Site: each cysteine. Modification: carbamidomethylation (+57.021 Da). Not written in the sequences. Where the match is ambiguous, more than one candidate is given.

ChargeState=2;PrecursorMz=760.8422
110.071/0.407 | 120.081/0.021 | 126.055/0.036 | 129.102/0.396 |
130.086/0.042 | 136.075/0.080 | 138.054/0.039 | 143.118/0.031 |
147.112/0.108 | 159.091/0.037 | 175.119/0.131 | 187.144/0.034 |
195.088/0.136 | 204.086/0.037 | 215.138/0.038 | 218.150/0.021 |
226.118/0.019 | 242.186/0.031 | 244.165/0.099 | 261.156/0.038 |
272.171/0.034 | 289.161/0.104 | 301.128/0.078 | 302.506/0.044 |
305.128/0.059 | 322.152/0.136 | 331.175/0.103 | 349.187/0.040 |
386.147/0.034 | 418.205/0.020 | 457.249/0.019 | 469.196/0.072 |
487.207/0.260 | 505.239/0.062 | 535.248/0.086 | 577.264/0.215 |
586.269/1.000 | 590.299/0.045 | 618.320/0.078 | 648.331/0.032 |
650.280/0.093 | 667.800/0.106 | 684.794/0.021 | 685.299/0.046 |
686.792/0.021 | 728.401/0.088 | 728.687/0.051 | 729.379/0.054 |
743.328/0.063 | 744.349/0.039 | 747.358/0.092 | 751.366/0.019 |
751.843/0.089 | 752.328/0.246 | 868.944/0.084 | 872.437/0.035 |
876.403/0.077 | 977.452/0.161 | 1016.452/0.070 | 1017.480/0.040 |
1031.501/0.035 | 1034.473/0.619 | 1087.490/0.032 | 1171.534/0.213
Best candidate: WYHGTEELSEGGR (confident)
Modifications: none
Elemental formula: C66H93N19O23
Theoretical neutral mass: 1519.6692 Da
Mass error: +0.4 ppm
Explained intensity: 67%
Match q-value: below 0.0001
Protein match: non-specific serine/threonine protein kinase (A0A7M7T6N7)
Position in protein: 259-271
Taxon: Nasonia vitripennis
Observed mass: 1519.670 Da
Annotation:
110.071/0.407 "Imm-H" | 120.081/0.021 "?" | 126.055/0.036 "?" | 129.102/0.396 "?" |
130.086/0.042 "?" | 136.075/0.080 "Imm-Y" | 138.054/0.039 "?" | 143.118/0.031 "?" |
147.112/0.108 "?" | 159.091/0.037 "Imm-W" | 175.119/0.131 "y1" | 187.144/0.034 "?" |
195.088/0.136 "internal-HG" | 204.086/0.037 "?" | 215.138/0.038 "?" | 218.150/0.021 "?" |
226.118/0.019 "?" | 242.186/0.031 "?" | 244.165/0.099 "?" | 261.156/0.038 "?" |
272.171/0.034 "?" | 289.161/0.104 "y3" | 301.128/0.078 "internal-YH" | 302.506/0.044 "?" |
305.128/0.059 "?" | 322.152/0.136 "a2" | 331.175/0.103 "?" | 349.187/0.040 "?" |
386.147/0.034 "?" | 418.205/0.020 "y4" | 457.249/0.019 "?" | 469.196/0.072 "b3-H2O" |
487.207/0.260 "b3" | 505.239/0.062 "y5" | 535.248/0.086 "?" | 577.264/0.215 "y11-H2O 2+" |
586.269/1.000 "y11 2+" | 590.299/0.045 "?" | 618.320/0.078 "y6" | 648.331/0.032 "?" |
650.280/0.093 "?" | 667.800/0.106 "y12 2+" | 684.794/0.021 "?" | 685.299/0.046 "?" |
686.792/0.021 "?" | 728.401/0.088 "?" | 728.687/0.051 "?" | 729.379/0.054 "?" |
743.328/0.063 "?" | 744.349/0.039 "?" | 747.358/0.092 "y7" | 751.366/0.019 "?" |
751.843/0.089 "parent-H2O 2+" | 752.328/0.246 "parent-NH3 2+" | 868.944/0.084 "?" | 872.437/0.035 "?" |
876.403/0.077 "y8" | 977.452/0.161 "y9" | 1016.452/0.070 "b8" | 1017.480/0.040 "?" |
1031.501/0.035 "?" | 1034.473/0.619 "y10" | 1087.490/0.032 "?" | 1171.534/0.213 "y11"

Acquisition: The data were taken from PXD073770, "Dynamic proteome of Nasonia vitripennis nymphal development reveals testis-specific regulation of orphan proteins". The origin of the sample is Nasonia vitripennis. Proteins were subjected to digestion with trypsin. The data come from Q Exactive HF.